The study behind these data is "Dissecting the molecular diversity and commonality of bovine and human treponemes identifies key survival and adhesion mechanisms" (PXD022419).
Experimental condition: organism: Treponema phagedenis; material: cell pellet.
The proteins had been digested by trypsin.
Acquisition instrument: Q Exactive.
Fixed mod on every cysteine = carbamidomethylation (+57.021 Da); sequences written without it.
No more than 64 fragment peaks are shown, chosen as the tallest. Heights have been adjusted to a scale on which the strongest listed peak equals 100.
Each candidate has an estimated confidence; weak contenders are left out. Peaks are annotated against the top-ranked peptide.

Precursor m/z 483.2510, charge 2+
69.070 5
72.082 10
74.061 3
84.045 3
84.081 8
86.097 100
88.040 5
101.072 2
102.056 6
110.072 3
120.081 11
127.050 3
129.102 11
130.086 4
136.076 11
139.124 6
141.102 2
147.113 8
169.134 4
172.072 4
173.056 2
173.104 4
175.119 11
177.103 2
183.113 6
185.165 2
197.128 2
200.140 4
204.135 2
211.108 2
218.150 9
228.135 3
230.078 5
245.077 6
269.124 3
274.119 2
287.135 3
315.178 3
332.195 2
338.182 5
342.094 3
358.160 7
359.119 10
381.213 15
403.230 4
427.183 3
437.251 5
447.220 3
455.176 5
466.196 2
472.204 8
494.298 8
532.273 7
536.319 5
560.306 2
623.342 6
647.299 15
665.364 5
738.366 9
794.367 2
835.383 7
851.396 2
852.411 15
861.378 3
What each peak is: y1 +K at 147.113, y2 +A at 218.150, y3 +Y at 381.213, y4 +L at 494.298, y5 +E at 623.342, y6 +D at 738.366, y7 +N at 852.411, b2 +IN at 228.135, b4 +DE at 472.204, y1-H2O at 129.102, y1-NH3 at 130.086, y7-NH3 at 835.383, b2-NH3 at 211.108, b4-NH3 at 455.176, a2 at 200.140, ND internal at 230.078, DE internal at 245.077, DEL internal at 358.160, NDE internal at 359.119, Imm-E-H2O at 84.045, Imm-K-NH3 at 84.081, Imm-L/I at 86.097, Imm-D at 88.040, Imm-E at 102.056, Imm-Y at 136.076
Peptide: INDELYAK (prob. 0.99)
Calculated monoisotopic mass: 964.4866 Da
Precursor mass error: +0.9 ppm
Explained intensity: 63%
Cleavages seen: 7 of 7
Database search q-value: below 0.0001
Source protein: IclR family transcriptional regulator (FUT82_01070, A0A0B7GR57)
Likely also present: NGFDEVER (2+, m/z 483.22): b2 at 172.072, y1 at 175.119, y3 at 403.230, y4 at 532.273, y5 at 647.299, y6 at 794.367, y7 at 851.396